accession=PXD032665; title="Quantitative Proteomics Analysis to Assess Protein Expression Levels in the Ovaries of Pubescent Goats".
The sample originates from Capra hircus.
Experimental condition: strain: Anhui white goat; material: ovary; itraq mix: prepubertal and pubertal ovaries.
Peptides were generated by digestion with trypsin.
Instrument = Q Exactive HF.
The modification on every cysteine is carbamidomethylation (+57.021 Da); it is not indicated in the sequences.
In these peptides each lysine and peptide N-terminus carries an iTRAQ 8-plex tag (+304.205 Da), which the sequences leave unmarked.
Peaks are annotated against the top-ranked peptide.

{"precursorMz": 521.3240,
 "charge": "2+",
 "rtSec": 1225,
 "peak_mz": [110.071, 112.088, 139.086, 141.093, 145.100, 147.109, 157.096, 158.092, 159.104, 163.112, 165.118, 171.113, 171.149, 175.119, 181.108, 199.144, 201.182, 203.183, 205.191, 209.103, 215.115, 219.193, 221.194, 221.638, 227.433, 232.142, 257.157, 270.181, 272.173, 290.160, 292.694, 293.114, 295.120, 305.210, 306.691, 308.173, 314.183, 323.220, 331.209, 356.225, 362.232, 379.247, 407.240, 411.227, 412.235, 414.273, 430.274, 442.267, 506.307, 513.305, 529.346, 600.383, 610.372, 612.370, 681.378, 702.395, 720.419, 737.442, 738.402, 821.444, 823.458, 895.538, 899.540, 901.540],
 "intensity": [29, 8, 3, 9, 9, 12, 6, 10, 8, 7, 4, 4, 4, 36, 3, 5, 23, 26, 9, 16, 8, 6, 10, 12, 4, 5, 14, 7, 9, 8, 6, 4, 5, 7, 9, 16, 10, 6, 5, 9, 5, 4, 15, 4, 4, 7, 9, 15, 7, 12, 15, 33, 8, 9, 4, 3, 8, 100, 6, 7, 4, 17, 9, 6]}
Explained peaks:
- 175.12: y1
- 232.14: y2
- 331.21: y3
- 430.27: y4
- 529.35: y5
- 600.38: y6
- 442.27: b1
- 513.31: b2
- 612.37: b3
- 356.23: b4++
- 158.09: y1-NH3
- 215.12: y2-NH3
- 314.18: y3-NH3
- 414.27: a1
- 270.18: internal AVV
- 110.07: imm H
- 112.09: imm R-NH3
- 305.21: intact tag
Top candidate: HAVVVGR (0.99)
PTMs: only the fixed ones | Molecular formula: C39[13C]7H80N15[15N]O11 | Precursor error: -6.1 ppm | Bond coverage: 6 of 6 | Order not shown by the fragments: none